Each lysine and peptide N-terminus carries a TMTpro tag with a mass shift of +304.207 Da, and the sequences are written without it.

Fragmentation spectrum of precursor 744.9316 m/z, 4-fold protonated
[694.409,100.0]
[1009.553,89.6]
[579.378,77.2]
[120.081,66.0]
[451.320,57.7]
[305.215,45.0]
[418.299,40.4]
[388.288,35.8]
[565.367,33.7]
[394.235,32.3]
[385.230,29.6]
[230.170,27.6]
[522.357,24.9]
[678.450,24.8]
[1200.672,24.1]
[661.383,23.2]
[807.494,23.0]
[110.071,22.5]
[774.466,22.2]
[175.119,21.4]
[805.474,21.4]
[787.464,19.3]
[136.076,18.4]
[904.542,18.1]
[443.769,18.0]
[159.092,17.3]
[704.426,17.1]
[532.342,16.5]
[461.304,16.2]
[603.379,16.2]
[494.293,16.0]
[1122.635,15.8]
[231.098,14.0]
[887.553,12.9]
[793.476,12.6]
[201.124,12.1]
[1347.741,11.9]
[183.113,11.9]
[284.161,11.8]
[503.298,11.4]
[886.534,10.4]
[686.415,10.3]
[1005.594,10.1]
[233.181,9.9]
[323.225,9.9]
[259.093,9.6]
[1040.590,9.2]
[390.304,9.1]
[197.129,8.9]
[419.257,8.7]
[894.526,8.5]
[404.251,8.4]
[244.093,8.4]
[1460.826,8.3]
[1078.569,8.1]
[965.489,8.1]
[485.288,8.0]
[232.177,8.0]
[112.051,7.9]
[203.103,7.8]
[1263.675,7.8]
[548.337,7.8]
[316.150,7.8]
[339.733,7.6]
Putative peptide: LFEISDIVIKDSNTDVGAK (0.99)
Modifications: only the fixed ones
Monoisotopic mass: 2975.7001 Da
Backbone bonds with an ion: 12 of 18
Source protein: Phenylalanine--tRNA ligase beta subunit (FARSB, Q9NSD9)
Protein positions: 474-492
Species: Homo sapiens
Neutral mass: 2975.697 Da
Order not fixed by the main ion series: V8-T14
Peak labels:
694.409  b3
1009.553  b6
579.378  y3
120.081  F immonium
451.320  y1
305.215  intact tag
418.299  b1
565.367  b2
522.357  y2
678.450  y4
807.494  b4
1122.635  b7
793.476  y5
201.124  internal-IS
183.113  internal-IS-H2O
390.304  a1
894.526  b5
1078.569  y8-NH3
548.337  internal-KD
316.150  internal-ISD

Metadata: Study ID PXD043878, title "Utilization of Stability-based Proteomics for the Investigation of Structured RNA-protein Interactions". Material from Homo sapiens was analysed. Sample conditions: strain: LNCaP; material: nuclear lysate. The proteins underwent trypsin digestion. Fragmentation by HCD; spectra measured on Orbitrap Exploris 480.